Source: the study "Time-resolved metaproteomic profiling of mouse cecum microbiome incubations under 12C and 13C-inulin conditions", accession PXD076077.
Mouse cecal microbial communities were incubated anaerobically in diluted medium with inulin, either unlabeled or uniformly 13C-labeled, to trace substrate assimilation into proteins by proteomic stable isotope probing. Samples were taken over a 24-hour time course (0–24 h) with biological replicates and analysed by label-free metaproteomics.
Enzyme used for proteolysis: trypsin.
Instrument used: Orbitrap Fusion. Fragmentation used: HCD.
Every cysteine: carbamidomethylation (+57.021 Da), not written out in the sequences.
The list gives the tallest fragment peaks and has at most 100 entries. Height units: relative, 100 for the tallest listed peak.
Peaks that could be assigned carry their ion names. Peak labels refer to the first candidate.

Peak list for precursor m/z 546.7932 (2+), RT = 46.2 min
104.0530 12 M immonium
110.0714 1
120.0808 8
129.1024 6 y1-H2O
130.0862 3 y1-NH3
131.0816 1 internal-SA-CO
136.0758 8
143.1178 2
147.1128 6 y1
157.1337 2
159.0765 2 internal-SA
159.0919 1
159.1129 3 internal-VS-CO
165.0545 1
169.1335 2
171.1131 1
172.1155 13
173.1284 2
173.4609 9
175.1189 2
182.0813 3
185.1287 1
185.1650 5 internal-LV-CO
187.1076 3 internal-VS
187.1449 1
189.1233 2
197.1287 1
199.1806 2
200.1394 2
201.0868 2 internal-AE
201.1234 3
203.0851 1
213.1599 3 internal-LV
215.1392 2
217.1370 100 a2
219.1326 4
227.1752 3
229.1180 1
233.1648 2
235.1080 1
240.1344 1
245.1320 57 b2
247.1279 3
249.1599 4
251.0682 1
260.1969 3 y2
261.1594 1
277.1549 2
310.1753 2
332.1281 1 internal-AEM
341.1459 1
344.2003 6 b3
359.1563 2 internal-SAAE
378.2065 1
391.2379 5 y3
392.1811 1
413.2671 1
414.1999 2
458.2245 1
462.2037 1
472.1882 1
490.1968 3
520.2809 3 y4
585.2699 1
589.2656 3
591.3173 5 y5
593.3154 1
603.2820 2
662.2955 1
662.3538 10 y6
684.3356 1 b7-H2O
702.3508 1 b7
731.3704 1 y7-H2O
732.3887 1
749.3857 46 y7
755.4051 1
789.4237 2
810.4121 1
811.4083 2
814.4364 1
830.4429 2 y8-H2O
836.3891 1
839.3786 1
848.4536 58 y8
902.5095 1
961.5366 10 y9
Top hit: MLVSAAEMLK
Est. probability: 0.99
Next best: -
PTMs: none; Theoretical neutral mass: 1091.5719 Da; Matched intensity: 73%; Backbone bonds with an ion: 9 of 9